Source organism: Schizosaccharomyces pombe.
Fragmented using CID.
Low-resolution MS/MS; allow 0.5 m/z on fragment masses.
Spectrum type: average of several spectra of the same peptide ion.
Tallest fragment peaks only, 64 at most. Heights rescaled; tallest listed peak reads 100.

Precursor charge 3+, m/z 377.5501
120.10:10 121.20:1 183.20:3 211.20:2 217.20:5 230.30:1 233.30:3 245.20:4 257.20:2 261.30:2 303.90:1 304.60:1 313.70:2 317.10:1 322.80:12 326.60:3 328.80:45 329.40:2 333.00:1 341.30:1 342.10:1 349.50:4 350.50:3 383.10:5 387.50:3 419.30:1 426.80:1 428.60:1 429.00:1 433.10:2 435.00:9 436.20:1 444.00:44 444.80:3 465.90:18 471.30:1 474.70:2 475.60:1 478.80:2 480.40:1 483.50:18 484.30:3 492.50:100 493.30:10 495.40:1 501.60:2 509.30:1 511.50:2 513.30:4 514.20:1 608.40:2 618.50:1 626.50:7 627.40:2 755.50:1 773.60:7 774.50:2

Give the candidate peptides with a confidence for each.
FPLFIHTQK
Conf.: 99%
Alternatives: none

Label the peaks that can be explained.
120.10 [immonium F]; 217.20 [a2]; 245.20 [b2]; 313.70 [y5++]; 322.80 [y8-H2O+++]; 328.80 [y8+++]; 387.50 [y6++]; 435.00 [y7-H2O++]; 444.00 [y7++]; 483.50 [y8-H2O++]; 492.50 [y8++]; 513.30 [y4]; 514.20 [y4 13C]; 626.50 [y5]; 627.40 [y5 13C]; 773.60 [y6]; 774.50 [y6 13C]

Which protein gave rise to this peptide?
Catalase (cta1, P55306), residues 146 to 154.